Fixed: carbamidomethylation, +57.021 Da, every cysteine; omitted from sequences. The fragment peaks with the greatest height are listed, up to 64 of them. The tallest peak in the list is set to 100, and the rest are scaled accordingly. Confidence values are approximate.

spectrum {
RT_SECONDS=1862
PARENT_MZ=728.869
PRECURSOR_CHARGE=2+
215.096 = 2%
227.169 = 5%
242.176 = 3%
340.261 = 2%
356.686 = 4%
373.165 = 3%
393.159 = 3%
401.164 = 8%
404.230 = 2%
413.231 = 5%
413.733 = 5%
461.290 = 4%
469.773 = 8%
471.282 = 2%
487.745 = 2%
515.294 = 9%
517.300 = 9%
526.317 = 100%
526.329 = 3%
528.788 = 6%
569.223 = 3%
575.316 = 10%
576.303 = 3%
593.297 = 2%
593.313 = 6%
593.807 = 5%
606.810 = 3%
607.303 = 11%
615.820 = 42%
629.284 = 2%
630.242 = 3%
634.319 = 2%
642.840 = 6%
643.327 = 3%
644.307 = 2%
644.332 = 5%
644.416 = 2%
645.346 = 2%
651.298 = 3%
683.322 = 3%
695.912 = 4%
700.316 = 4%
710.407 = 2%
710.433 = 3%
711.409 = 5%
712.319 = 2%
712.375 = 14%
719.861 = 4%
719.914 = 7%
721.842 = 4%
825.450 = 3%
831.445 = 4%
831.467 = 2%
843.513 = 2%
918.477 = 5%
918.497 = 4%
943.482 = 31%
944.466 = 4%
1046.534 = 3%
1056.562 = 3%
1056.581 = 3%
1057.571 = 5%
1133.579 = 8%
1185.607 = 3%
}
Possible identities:
- GDVELGEIEKPDR, 0.99
Intensity explained: 20%
Source protein: Indolepyruvate oxidoreductase subunit IorA (NEF87_005012, A0ABY6I2C8)
Location: 186-198
Observed mass: 1455.723 Da
Order not fixed by the main ion series: G1-D2, G6-E7, K10-R13
Interpreted peaks: 943.482 is y8; 515.294 is y4; 401.164 is b4; 642.840 is y11++; 528.788 is y9++; 593.313 is y10++; 644.332 is y5; 719.861 is prec-H2O++; 700.316 is b7; 1056.562 is y9; 1185.607 is y10; 634.319 is y11-NH3++

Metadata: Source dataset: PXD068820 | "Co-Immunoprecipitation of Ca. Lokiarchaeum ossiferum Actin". Sample source (organism): Candidatus Lokiarchaeum ossiferum. Recorded for this sample: material: formaldehyde-crosslinked cell lysate; treatment: IgG beads (control); extract: immunoprecipitation, on-bead digest. Enzymatic digestion was performed using trypsin. Mass spectrometer: timsTOF HT.